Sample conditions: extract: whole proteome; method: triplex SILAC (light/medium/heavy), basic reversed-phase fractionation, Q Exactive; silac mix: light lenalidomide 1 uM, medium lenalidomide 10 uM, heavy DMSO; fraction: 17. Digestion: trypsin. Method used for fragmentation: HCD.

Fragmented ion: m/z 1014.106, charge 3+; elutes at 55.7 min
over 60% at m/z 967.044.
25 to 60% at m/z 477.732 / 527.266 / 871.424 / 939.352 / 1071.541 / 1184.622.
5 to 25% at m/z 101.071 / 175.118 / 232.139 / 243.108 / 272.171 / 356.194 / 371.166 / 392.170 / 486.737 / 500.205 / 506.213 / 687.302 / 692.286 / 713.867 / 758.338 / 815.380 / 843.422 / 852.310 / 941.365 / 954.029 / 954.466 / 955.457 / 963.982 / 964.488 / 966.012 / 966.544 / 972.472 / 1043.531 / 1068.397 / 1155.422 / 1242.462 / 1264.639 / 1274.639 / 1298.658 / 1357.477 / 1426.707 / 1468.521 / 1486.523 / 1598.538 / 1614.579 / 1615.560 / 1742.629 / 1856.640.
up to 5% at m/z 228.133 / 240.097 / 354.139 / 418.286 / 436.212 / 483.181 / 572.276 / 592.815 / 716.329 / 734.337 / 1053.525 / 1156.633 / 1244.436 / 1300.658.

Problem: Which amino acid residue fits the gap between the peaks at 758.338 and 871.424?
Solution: Gap of 113.086 observed, consistent with residue mass 113.084 for leucine or isoleucine (L/I).

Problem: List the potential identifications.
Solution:
1. RQASEDALTVINQQEDSSESC[Carbamidomethyl]WNC[Carbamidomethyl]GR (99%)

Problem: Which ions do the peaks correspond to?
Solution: 101.071 (imm(Q)), 175.118 (y1+), 228.133 (int IN), 232.139 (y2+), 243.108 (int NQ), 371.166 (b7-NH3++), 392.170 (y3+), 436.212 (b8++), 477.732 (b9-H2O++), 486.737 (b9++), 500.205 (int NQQE), 506.213 (y4+), 527.266 (b10-H2O++), 572.276 (b5+), 592.815 (b11++), 687.302 (b6+), 692.286 (y5+), 713.867 (b13++), 758.338 (b7+), 843.422 (a8+), 852.310 (y6+), 871.424 (b8+), 939.352 (y7+), 954.466 (b9-H2O+), 955.457 (b9-NH3+), 972.472 (b9+), 1053.525 (b10-H2O+), 1068.397 (y8+), 1071.541 (b10+), 1155.422 (y9+), 1156.633 (a11+), 1184.622 (b11+), 1242.462 (y10+), 1298.658 (b12+), 1357.477 (y11+), 1426.707 (b13+), 1468.521 (y12-H2O+), 1486.523 (y12+), 1614.579 (y13+), 1742.629 (y14+)

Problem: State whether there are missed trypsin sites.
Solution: Yes; the enzyme missed 1, after R1.

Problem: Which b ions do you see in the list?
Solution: b5, b6, b7, b8, b9, b10, b11, b12 and b13.